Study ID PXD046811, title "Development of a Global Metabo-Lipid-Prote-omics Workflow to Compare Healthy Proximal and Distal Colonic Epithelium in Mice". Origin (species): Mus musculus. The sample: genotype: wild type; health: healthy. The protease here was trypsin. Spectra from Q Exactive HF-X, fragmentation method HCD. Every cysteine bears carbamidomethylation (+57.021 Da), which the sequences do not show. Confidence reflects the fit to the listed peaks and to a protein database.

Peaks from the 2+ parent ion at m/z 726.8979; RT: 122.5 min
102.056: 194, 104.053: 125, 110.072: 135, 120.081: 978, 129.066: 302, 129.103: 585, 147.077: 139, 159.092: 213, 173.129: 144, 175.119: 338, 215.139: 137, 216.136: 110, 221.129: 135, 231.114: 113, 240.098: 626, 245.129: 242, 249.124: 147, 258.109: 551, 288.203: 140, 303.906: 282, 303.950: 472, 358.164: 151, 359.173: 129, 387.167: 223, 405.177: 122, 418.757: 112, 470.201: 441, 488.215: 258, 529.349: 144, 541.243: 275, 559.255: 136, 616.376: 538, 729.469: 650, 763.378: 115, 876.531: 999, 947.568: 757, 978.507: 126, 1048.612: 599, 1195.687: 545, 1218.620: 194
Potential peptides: {"EQFTAFLSQLLR": "99%"}
Modifications: none
Formula: C67H105N17O19
Mass error: +2.7 ppm
Cleavages seen: 9 of 11
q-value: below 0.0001
Source protein: MTOR-associated protein MEAK7 (Meak7, Q8K0P3)
Taxon: Mus musculus
Observed mass: 1451.781 Da
Identified fragments:
- 175.12: y1
- 288.20: y2
- 529.35: y4
- 616.38: y5
- 729.47: y6
- 876.53: y7
- 947.57: y8
- 1048.61: y9
- 1195.69: y10
- 258.11: b2
- 405.18: b3
- 240.10: b2-H2O
- 387.17: b3-H2O
- 488.22: b4-H2O
- 559.26: b5-H2O
- 102.06: a1
- 221.13: internal FT-CO
- 231.11: internal FT-H2O
- 249.12: internal FT
- 120.08: immonium F